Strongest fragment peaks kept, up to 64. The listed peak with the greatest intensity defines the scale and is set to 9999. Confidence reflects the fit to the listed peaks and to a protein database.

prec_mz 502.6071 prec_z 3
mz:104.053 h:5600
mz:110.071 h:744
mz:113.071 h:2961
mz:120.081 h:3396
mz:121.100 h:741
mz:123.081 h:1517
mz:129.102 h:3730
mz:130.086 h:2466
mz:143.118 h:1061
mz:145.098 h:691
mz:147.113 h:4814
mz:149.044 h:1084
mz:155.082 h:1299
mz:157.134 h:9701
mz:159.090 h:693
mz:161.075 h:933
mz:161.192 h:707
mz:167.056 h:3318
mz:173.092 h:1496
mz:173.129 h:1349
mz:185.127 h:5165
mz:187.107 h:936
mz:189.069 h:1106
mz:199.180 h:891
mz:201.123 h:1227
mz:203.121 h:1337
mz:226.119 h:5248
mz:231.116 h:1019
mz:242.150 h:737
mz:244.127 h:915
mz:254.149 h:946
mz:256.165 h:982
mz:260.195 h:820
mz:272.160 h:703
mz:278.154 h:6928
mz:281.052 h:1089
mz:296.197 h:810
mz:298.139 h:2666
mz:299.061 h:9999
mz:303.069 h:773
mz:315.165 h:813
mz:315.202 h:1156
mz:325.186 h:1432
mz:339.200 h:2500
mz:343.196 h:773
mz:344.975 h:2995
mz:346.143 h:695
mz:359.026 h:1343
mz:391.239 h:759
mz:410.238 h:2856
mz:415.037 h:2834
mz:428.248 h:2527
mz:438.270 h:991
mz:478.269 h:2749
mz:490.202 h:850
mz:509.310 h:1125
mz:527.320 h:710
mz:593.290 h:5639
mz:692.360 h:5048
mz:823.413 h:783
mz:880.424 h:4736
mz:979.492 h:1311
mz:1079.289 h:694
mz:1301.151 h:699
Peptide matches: {"ALATAVVGMVDSIMK": "secure, 99%"}
Mods: none
Molecular formula: C65H116N16O20S2
Calculated mass: 1504.7993 Da
Error: +0.1 ppm
Explained intensity: 65%
Bond coverage: 12 of 14
Neutral mass: 1504.799 Da
Peak assignments: 147.113 y1 +K; 278.154 y2 +M; 391.239 y3 +I; 478.269 y4 +S; 593.290 y5 +D; 692.360 y6 +V; 823.413 y7 +M; 880.424 y8 +G; 979.492 y9 +V; 185.127 b2 +AL; 256.165 b3 +A; 428.248 b5 +TA; 527.320 b6 +V; 129.102 y1-H2O; 130.086 y1-NH3; 339.200 b4-H2O; 410.238 b5-H2O; 509.310 b6-H2O; 157.134 a2; 145.098 internal AT-CO; 155.082 internal AT-H2O; 161.075 internal GM-CO; 173.092 internal AT; 173.129 internal SI-CO; 189.069 internal GM; 201.123 internal SI; 203.121 internal MV-CO; 226.119 internal ATA-H2O; 231.116 internal MV; 244.127 internal ATA; 254.149 internal TAV-H2O; 272.160 internal TAV; 343.196 internal ATAV; 346.143 internal MVD; 104.053 imm M

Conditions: The sample: organism: human gut metagenome; material: feces. The digesting enzyme was trypsin. MS instrument: Q Exactive HF.